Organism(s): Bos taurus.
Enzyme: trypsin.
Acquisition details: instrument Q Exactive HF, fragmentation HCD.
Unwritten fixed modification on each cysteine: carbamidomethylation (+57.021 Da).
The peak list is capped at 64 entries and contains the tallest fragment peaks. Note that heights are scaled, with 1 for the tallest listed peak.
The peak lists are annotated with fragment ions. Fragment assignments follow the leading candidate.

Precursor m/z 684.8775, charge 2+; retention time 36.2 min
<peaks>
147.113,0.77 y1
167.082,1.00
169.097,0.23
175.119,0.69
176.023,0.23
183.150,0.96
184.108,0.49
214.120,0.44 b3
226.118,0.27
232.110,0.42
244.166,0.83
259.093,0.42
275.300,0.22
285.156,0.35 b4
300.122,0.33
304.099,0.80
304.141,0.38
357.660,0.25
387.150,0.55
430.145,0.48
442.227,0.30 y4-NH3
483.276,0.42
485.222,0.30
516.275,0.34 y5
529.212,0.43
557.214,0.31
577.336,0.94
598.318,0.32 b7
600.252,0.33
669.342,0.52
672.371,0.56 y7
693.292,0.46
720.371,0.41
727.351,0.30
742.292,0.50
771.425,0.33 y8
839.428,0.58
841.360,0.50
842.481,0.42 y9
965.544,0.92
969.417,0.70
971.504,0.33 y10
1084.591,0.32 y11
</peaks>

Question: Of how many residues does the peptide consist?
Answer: Length: 15 residues.

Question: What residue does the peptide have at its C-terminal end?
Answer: Lysine, K.

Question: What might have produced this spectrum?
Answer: AAAALEAVGVGPSQK
Certainty: 99%
Not ruled out: none found

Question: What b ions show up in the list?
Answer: b3, b4 and b7.

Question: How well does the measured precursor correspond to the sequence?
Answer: The computed m/z is 684.8777; the error is therefore -0.3 ppm.